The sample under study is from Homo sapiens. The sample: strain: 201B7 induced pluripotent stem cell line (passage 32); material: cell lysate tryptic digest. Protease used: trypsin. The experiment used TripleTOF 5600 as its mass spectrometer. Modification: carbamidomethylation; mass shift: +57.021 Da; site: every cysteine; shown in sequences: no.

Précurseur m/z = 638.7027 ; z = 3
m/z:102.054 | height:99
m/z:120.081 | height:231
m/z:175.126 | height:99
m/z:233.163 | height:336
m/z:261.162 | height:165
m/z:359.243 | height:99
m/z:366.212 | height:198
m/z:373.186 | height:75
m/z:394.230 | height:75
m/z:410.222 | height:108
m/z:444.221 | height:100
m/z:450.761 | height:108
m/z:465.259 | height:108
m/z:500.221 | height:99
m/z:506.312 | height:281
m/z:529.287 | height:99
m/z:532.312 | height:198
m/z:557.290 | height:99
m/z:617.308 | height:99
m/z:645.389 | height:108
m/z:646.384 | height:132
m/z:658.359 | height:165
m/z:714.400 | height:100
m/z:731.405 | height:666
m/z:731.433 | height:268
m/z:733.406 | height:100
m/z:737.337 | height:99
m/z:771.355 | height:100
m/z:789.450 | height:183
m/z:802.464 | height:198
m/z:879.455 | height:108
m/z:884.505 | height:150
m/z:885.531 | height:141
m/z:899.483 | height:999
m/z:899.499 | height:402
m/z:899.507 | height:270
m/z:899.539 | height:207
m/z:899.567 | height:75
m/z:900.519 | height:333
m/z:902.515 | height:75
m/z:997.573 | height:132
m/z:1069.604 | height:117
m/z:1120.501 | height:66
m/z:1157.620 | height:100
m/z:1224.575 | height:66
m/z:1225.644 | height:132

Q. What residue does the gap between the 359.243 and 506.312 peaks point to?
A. A gap of 147.069 fits phenylalanine (F), residue mass 147.068.

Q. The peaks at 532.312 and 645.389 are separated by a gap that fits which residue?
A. Spacing 113.077 -> leucine or isoleucine (L/I), residue mass 113.084.

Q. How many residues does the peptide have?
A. It has 18 residues.

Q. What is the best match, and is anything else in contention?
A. FLLTGLLSGLPAPQFAIR (almost certain)

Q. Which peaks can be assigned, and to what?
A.
ion	m/z
imm F	120.081
a2	233.163
b2	261.162
y3	359.243
y6²⁺	366.212
internal PQF	373.186
y4	506.312
b5	532.312
b6	645.389
y6-NH3	714.400
y6	731.433
y7	802.464
y8	899.507
y10	1069.604

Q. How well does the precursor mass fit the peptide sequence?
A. The error is -14.4 ppm relative to the theoretical m/z of 638.7119.

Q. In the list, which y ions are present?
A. y3, y4, y6, y7, y8 and y10.